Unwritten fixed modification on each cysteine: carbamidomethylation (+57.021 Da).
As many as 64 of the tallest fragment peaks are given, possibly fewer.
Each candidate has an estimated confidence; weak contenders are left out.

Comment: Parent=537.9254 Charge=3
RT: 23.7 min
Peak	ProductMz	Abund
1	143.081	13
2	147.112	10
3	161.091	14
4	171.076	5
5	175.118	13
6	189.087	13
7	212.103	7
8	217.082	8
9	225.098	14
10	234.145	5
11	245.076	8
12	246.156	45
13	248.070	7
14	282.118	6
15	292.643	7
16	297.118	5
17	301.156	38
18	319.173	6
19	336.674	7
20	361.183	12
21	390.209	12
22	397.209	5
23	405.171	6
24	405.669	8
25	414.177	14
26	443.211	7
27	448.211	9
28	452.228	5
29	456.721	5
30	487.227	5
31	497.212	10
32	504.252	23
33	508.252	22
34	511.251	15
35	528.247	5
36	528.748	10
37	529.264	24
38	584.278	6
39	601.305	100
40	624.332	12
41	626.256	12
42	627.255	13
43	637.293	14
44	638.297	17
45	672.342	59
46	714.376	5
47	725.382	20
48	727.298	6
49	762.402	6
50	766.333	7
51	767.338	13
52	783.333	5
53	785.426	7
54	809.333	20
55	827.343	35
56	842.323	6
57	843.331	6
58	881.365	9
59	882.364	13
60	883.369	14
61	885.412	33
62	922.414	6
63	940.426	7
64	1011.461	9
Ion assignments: 175.118 is y1 | 319.173 is y3 | 390.209 is y4 | 504.252 is y5 | 601.305 is y6 | 301.156 is y6 2+ | 672.342 is y7 | 336.674 is y7 2+ | 785.426 is y8 | 452.228 is b4 | 827.343 is b7 | 414.177 is b7 2+ | 940.426 is b8 | 1011.461 is b9 | 487.227 is y5-NH3 | 584.278 is y6-NH3 | 292.643 is y6-NH3 2+ | 809.333 is b7-H2O | 405.171 is b7-H2O 2+ | 922.414 is b8-H2O | 638.297 is b12-H2O 2+ | 212.103 is int PN
Leading candidate: SNIHCNTIAPNAGSR
Est. probability: 99%
Formula: C64H106N24O23S
Precursor mass error: -2.5 ppm
Intensity explained: 46%
From protein: Peroxisomal multifunctional enzyme type 2 (HSD17B4, P51659)
Protein positions: 185-199
Taxon: Homo sapiens

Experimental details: Derived from Homo sapiens. Sample conditions: material: retinal pigment epithelium, organelle-enriched fraction; clinical group: early AMD (Minnesota Grading System stage 2). Proteins were digested with trypsin. Acquisition was done on Orbitrap Fusion Lumos.